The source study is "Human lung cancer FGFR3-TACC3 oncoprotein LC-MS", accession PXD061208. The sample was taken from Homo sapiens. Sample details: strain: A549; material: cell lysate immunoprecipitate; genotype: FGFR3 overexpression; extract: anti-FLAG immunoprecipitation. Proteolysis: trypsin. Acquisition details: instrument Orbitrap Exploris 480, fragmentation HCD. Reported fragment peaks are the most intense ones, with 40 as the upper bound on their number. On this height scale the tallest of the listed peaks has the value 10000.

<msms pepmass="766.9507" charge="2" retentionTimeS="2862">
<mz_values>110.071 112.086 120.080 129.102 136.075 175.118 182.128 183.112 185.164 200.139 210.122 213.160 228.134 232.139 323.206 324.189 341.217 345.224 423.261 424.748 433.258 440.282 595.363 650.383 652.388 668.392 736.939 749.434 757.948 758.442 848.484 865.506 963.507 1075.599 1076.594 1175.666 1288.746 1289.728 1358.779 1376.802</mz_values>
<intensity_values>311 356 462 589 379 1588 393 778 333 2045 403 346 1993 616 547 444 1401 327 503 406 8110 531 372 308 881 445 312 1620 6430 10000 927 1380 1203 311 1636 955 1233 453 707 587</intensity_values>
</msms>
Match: QVLVLDGRGHLLGR, 99%
Chemical formula: C67H117N23O18; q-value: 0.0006
Peaks accounted for: {"imm. H": 110.071, "imm. R-NH3": 112.086, "y1": 175.118, "internal VL-CO": 185.164, "a2": 200.139, "b2-H2O": 210.122, "internal VL": 213.160, "b2": 228.134, "y2": 232.139, "b3-H2O": 323.206, "b3-NH3": 324.189, "b3": 341.217, "y3": 345.224, "b4-NH3": 423.261, "y8-NH3++": 424.748, "y8++": 433.258, "b4": 440.282, "y5": 595.363, "b6-H2O": 650.383, "y6": 652.388, "b6": 668.392, "precursor-H2O++": 757.948, "precursor-NH3++": 758.442, "y8-NH3": 848.484, "y8": 865.506, "y9-NH3": 963.507, "b10": 1075.599, "y10-NH3": 1076.594, "y11-NH3": 1175.666, "y12-NH3": 1288.746, "b13": 1358.779}